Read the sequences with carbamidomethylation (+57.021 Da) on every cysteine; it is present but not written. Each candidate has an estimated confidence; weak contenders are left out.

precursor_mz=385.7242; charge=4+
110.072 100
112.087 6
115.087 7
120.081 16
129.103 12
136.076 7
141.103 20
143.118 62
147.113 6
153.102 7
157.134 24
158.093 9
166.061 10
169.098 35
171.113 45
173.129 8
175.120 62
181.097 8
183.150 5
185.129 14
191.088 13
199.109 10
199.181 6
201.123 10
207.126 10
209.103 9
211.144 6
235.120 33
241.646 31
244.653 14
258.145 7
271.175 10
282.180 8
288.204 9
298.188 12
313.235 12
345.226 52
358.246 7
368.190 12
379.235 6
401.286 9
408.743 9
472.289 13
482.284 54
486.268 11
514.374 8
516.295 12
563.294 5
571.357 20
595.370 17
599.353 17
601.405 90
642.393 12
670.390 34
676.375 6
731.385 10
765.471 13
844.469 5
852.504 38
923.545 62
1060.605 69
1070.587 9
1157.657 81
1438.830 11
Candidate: TPALPHASGLLHGLR [99%]
Modifications: none
Elemental formula: C69H114N22O18
Theoretical neutral mass: 1538.8681 Da
Precursor error: -0.3 ppm
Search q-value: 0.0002
Taxon: Streptomyces rimosus
Neutral mass: 1538.868 Da
Stretches of unproven order: A3-L4, G9-L10
Peak annotations: 110.072 -> H immonium | 1157.657 -> y11 | 1060.605 -> y10 | 175.120 -> y1 | 923.545 -> y9 | 482.284 -> y4 | 345.226 -> y3 | 171.113 -> a2 | 852.504 -> y8 | 169.098 -> internal-PA | 235.120 -> internal-PH | 241.646 -> y4 2+ | 157.134 -> internal-AL-CO | 141.103 -> internal-PA-CO | 595.370 -> y5 | 185.129 -> internal-AL | 765.471 -> y7 | 516.295 -> internal-PALPH | 298.188 -> y5 2+ | 1438.830 -> y14 | 207.126 -> internal-PH-CO | 199.109 -> b2 | 271.175 -> y2-NH3 | 158.093 -> y1-NH3 | 209.103 -> internal-HA | 288.204 -> y2 | 282.180 -> internal-PAL | 181.097 -> b2-H2O | 258.145 -> internal-SGL | 379.235 -> internal-PALP | 112.087 -> R-NH3 immonium | 211.144 -> internal-LP | 563.294 -> internal-PHASGL | 183.150 -> internal-LP-CO

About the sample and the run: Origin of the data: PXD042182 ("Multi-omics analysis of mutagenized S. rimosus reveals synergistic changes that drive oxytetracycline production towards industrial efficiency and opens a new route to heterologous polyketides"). Source organism: Streptomyces rimosus subsp. rimosus. Sample details: material: cells. Proteolysis was carried out with trypsin. Spectra were acquired on Q Exactive HF. Peaks come from MaxQuant's processed lists, in which most multiply charged fragments are given as 1+.